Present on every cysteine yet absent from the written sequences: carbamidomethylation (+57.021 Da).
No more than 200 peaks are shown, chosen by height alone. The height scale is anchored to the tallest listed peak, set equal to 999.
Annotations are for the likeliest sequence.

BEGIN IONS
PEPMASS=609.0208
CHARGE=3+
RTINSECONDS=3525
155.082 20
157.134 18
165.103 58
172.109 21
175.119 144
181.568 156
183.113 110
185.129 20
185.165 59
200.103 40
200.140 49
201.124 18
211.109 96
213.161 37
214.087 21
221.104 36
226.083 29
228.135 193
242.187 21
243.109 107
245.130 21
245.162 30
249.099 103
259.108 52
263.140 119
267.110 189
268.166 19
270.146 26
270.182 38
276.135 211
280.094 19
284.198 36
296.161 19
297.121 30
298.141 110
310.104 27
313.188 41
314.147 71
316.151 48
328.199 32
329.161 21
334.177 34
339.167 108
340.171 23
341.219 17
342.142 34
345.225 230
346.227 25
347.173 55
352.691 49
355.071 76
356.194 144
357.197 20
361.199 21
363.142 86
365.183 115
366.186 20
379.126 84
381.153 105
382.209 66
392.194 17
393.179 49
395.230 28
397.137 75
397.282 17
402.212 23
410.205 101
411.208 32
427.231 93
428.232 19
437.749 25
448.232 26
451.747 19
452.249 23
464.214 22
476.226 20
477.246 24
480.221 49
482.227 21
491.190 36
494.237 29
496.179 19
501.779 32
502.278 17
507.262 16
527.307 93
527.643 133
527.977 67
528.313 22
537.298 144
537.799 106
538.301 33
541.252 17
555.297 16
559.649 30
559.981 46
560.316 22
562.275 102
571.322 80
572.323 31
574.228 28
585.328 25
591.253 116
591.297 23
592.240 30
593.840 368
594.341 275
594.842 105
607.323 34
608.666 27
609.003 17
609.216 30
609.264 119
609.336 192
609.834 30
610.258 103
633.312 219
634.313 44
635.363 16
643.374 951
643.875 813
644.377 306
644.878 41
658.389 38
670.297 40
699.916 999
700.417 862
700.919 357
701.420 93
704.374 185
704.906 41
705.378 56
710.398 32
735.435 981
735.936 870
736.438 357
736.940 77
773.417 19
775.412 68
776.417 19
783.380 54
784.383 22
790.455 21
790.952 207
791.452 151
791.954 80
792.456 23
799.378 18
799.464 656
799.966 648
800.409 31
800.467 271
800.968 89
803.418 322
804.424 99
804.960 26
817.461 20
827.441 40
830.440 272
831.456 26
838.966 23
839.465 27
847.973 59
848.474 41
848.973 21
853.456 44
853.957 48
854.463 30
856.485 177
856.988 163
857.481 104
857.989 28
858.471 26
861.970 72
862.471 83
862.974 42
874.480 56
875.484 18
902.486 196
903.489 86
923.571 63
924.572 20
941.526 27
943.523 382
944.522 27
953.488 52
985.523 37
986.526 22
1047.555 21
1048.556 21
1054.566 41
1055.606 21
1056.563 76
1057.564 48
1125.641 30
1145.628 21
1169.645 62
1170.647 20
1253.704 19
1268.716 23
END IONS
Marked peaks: y1 = 175.119; y2 = 345.225; y4 = 571.322; y6(2+) = 437.749; y7(2+) = 501.779; y8(2+) = 537.298; y9(2+) = 593.840; y10(2+) = 643.374; y11(2+) = 699.916; y12(2+) = 735.435; y13(2+) = 799.464; y14(2+) = 856.485; b2 = 228.135; b3 = 356.194; b4 = 427.231; y5-NH3 = 710.398; y7-NH3 = 985.523; y8-NH3 = 1056.563; y9-NH3 = 1169.645; y9-NH3(2+) = 585.328; y10-NH3 = 1268.716; y13-H2O(2+) = 790.455; y13-NH3(2+) = 790.952; y14-NH3(2+) = 847.973; b2-NH3 = 211.109; b3-NH3 = 339.167; b4-NH3 = 410.205; b14-NH3(2+) = 817.461; a2 = 200.140; a3 = 328.199; int AI-CO = 157.134; int QA-CO = 172.109; int AI = 185.129; int IV-CO = 185.165; int QA = 200.103; int IV = 213.161; int NQ = 243.109; int AIV = 284.198; int QAI = 313.188; int NQA = 314.147; int AQF = 347.173; int AIVL = 397.282; b3-NH3 iso1 = 340.171; y2 iso1 = 346.227; b3 iso1 = 357.197; b4-NH3 iso1 = 411.208; b4 iso1 = 428.232; y7(2+) iso1 = 502.278; y8(2+) iso1 = 537.799; y8(2+) iso2 = 538.301; y4 iso1 = 572.323; y9(2+) iso1 = 594.341; y9(2+) iso2 = 594.842; y10(2+) iso1 = 643.875; y10(2+) iso2 = 644.377; y10(2+) iso3 = 644.878; y11(2+) iso1 = 700.417; y11(2+) iso2 = 700.919; y11(2+) iso3 = 701.420; y12(2+) iso1 = 735.936; y12(2+) iso2 = 736.438; y12(2+) iso3 = 736.940; y13-NH3(2+) iso1 = 791.452; y13-NH3(2+) iso2 = 791.954; y13-NH3(2+) iso3 = 792.456; y13(2+) iso1 = 799.966; y13(2+) iso2 = 800.467; y13(2+) iso3 = 800.968; y14-NH3(2+) iso1 = 848.474; y14-NH3(2+) iso2 = 848.973; y14(2+) iso1 = 856.988; y7-NH3 iso1 = 986.526; y8-NH3 iso1 = 1057.564; y9-NH3 iso1 = 1170.647
Best candidate: LNQAIVLAQFRPEK[+42.0106]R
Estimated confidence: confident
Modified residues: acetylation on K14; Molecular formula: C82H137N25O22; Monoisotopic mass: 1824.0370 Da; Intensity explained: 63%; Backbone bonds with an ion: 12 of 14; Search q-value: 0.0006; Source protein: GDP-Man:Man(3)GlcNAc(2)-PP-Dol alpha-1,2-mannosyltransferase (ALG11, P53954); Position in protein: 306-320; Precursor neutral mass: 1824.041 Da
Probably co-isolated: FQIGDEQLLR, 2+, precursor 609.83. Ions: b2 = 276.135; y5 = 658.389; y6 = 773.417; y7 = 830.440; y8 = 943.523

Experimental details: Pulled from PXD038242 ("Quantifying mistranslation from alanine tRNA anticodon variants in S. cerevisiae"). The material is from Saccharomyces cerevisiae. The peptides come from proteins digested with trypsin. The instrument in this experiment was Orbitrap Eclipse; ions were fragmented by HCD.